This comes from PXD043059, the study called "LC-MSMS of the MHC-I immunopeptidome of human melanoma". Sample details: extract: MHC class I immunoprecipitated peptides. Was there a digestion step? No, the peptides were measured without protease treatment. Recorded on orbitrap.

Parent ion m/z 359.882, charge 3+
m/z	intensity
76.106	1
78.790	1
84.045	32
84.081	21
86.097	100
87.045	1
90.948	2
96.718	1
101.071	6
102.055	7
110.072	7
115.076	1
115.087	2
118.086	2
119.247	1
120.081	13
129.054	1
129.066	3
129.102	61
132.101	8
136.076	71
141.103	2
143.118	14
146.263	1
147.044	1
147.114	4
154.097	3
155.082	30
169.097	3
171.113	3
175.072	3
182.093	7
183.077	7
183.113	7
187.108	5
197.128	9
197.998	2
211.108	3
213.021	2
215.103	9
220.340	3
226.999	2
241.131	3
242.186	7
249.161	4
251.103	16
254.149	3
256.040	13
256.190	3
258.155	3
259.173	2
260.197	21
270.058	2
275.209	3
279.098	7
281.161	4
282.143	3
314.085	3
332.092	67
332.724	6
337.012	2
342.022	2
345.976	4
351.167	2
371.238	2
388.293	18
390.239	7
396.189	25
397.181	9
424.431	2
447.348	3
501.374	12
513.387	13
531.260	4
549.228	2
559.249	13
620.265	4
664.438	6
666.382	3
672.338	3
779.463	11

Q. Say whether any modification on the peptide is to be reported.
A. No.

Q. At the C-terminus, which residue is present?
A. That is leucine or isoleucine (L/I).

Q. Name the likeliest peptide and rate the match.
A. {"QAVDYIKKL": "99%"}

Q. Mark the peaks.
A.
- imm(L/I), 86.097
- imm(Y), 136.076
- imm(Q-NH3), 84.045
- b4-H2O, 396.189
- y2, 260.197
- imm(K-NH3), 84.081
- y3, 388.293
- int. DY-CO, 251.103
- int. AV-CO, 143.118
- b5-H2O, 559.249
- y4, 501.374
- y6, 779.463
- int. VD, 215.103
- y1, 132.101
- b2-H2O, 182.093
- y2-H2O, 242.186
- y6^2, 390.239
- b2-NH3, 183.077
- int. DY, 279.098
- y5, 664.438
- y5^2, 332.724
- a1, 101.071
- int. VD-CO, 187.108
- b3-H2O, 281.161
- int. AV, 171.113
- b6-H2O, 672.338
- b3-NH3, 282.143